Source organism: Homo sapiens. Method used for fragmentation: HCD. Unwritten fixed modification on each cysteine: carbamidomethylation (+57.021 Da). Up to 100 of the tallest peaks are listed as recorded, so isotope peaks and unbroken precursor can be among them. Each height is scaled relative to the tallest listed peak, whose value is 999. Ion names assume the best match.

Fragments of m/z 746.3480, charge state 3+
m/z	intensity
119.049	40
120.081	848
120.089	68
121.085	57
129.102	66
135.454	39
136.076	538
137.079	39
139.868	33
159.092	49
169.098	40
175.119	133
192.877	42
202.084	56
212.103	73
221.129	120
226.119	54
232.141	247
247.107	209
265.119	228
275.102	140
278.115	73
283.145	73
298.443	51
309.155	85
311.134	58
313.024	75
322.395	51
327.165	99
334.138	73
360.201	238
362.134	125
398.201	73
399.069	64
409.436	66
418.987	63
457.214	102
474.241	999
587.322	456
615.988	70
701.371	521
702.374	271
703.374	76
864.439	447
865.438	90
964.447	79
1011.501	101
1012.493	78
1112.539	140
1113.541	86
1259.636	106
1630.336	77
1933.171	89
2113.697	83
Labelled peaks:
m/z 120.081: imm. F
m/z 121.085: imm. F isotope
m/z 136.076: imm. Y
m/z 137.079: imm. Y isotope
m/z 175.119: y1
m/z 202.084: internal SN
m/z 212.103: internal NP
m/z 232.141: y2
m/z 265.119: a2
m/z 275.102: b2-H2O
m/z 278.115: internal YN
m/z 309.155: internal PTQ-H2O
m/z 327.165: internal PTQ
m/z 360.201: y3
m/z 362.134: b3-H2O
m/z 398.201: internal PTQA
m/z 457.214: y4-NH3
m/z 474.241: y4
m/z 587.322: y5
m/z 701.371: y6
m/z 702.374: y6 isotope
m/z 703.374: y6 2nd isotope
m/z 864.439: y7
m/z 865.438: y7 isotope
m/z 964.447: y17-NH3++
m/z 1011.501: y8
m/z 1112.539: y9
m/z 1113.541: y9 isotope
m/z 1259.636: y10
Possible peptides:
- EYSSNPTQAFTFYNINQGR | very strong, 99%
Modified residues: none
Chemical formula: C99H141N27O33
Calculated mass: 2236.0185 Da
Precursor error: +1.6 ppm
Intensity explained: 79%
Backbone bonds with an ion: 10 of 18